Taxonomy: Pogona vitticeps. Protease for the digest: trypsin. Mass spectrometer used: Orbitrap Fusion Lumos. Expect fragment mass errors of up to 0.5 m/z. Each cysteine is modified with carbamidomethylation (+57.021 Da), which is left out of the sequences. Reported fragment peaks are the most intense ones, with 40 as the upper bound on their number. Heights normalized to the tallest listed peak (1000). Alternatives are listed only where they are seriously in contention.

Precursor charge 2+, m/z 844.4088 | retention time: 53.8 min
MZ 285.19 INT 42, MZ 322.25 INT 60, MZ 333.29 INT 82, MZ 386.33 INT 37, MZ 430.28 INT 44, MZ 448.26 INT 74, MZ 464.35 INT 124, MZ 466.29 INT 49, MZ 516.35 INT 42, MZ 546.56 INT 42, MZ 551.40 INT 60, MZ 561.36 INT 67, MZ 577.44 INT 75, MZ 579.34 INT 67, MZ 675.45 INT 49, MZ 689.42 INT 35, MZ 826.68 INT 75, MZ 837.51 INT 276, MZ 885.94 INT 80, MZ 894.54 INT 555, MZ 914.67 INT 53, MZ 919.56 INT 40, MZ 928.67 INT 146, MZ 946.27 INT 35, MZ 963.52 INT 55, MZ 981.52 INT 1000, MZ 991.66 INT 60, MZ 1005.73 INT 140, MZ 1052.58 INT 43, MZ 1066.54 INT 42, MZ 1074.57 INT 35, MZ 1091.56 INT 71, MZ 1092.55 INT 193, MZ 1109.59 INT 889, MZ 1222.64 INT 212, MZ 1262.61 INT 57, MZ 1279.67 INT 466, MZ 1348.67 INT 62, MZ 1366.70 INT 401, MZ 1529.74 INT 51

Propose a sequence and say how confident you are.
SAYSGLQSGPYLMSAR
Confidence: firm
Also possible: none found

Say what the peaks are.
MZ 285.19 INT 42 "unassigned", MZ 322.25 INT 60 "b3", MZ 333.29 INT 82 "y3", MZ 386.33 INT 37 "unassigned", MZ 430.28 INT 44 "unassigned", MZ 448.26 INT 74 "b5-H2O", MZ 464.35 INT 124 "y4", MZ 466.29 INT 49 "b5", MZ 516.35 INT 42 "unassigned", MZ 546.56 INT 42 "unassigned", MZ 551.40 INT 60 "a6", MZ 561.36 INT 67 "b6-H2O", MZ 577.44 INT 75 "y5", MZ 579.34 INT 67 "b6", MZ 675.45 INT 49 "unassigned", MZ 689.42 INT 35 "b7-H2O", MZ 826.68 INT 75 "unassigned", MZ 837.51 INT 276 "y7", MZ 885.94 INT 80 "unassigned", MZ 894.54 INT 555 "y8", MZ 914.67 INT 53 "unassigned", MZ 919.56 INT 40 "unassigned", MZ 928.67 INT 146 "unassigned", MZ 946.27 INT 35 "unassigned", MZ 963.52 INT 55 "y9-H2O", MZ 981.52 INT 1000 "y9", MZ 991.66 INT 60 "unassigned", MZ 1005.73 INT 140 "unassigned", MZ 1052.58 INT 43 "unassigned", MZ 1066.54 INT 42 "unassigned", MZ 1074.57 INT 35 "unassigned", MZ 1091.56 INT 71 "y10-H2O", MZ 1092.55 INT 193 "y10-NH3", MZ 1109.59 INT 889 "y10", MZ 1222.64 INT 212 "y11", MZ 1262.61 INT 57 "y12-NH3", MZ 1279.67 INT 466 "y12", MZ 1348.67 INT 62 "y13-H2O", MZ 1366.70 INT 401 "y13", MZ 1529.74 INT 51 "y14"